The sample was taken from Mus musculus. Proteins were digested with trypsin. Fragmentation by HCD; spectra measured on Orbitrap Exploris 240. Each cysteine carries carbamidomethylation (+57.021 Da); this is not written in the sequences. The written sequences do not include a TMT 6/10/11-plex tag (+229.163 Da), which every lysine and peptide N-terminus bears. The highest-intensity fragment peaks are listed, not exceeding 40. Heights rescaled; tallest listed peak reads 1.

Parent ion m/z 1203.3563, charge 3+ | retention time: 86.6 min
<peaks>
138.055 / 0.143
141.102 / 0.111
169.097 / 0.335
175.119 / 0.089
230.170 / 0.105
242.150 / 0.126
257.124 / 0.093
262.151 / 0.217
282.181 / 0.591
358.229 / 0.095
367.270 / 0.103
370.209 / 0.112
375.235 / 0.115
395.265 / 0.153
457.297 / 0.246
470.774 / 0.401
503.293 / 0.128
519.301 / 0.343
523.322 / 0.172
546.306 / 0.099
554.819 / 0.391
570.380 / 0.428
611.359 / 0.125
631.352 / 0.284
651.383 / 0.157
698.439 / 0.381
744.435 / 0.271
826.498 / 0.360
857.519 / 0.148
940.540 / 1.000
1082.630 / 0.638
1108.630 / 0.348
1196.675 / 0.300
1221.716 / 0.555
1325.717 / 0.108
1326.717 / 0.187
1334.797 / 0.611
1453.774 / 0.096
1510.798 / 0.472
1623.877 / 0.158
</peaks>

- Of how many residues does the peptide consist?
  The peptide is 30 residues long.

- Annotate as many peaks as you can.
  141.102 -> internal PA-CO, 169.097 -> internal PA, 175.119 -> y1, 230.170 -> cleaved tag, 242.150 -> internal IQ, 257.124 -> internal QQ, 262.151 -> y2, 282.181 -> internal PAL, 358.229 -> b1, 370.209 -> internal IQQ, 375.235 -> y3, 395.265 -> internal PALL, 457.297 -> b2, 503.293 -> y4, 523.322 -> internal PALLQ, 570.380 -> b3, 631.352 -> y5, 651.383 -> internal PALLQQ, 698.439 -> b4, 744.435 -> y6, 826.498 -> b5, 857.519 -> y7, 940.540 -> b6, 1082.630 -> y9, 1108.630 -> b8, 1196.675 -> y10, 1221.716 -> b9, 1325.717 -> y11, 1334.797 -> b10, 1453.774 -> y12, 1510.798 -> y13, 1623.877 -> y14

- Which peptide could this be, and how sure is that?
  #1 QVIQQNPALLPALLQQLGQENPQLLQQISR	0.99

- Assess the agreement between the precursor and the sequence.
  The calculated m/z comes out at 1203.3544, for an error of +1.6 ppm.

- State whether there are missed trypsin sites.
  It has none.

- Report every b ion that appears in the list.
  b1, b2, b3, b4, b5, b6, b8, b9 and b10.